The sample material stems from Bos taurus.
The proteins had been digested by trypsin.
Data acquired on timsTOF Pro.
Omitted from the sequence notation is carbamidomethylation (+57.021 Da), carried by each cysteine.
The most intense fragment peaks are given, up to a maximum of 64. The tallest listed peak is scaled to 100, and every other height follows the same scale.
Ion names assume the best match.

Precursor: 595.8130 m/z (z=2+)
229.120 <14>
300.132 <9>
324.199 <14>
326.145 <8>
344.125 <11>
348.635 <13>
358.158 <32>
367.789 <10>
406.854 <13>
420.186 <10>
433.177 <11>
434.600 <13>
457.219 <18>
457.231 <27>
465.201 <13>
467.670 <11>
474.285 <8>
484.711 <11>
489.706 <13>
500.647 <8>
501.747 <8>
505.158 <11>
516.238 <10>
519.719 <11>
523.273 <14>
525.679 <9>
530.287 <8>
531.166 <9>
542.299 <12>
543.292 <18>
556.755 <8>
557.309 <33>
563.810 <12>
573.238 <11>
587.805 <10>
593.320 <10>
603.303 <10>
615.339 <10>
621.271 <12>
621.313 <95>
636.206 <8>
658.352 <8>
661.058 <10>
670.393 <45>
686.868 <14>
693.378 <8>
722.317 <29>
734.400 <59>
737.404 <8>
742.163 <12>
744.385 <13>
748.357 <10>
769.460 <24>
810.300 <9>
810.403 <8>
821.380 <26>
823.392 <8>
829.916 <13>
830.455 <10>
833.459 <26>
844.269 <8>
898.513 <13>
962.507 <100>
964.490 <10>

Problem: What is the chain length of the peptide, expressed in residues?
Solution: Length: 11 residues.

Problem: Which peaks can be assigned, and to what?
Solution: y_5 at 474.285 | y_6 at 621.313 | y_7 at 734.400 | y_8 at 833.459 | y_9 at 962.507 | b_2 at 229.120 | b_3 at 358.158 | b_4 at 457.231 | y_9-CH4SO at 898.513

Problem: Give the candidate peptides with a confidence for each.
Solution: DIEVIM[+15.9949]GGGRK (0.99)

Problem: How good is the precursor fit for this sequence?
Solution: The calculated m/z equals 595.8135; accordingly, the error equals -0.9 ppm.

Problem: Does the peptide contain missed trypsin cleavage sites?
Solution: 1 missed, following R10.

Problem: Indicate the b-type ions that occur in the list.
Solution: b2, b3 and b4.

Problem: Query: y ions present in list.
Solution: y5, y6, y7, y8 and y9.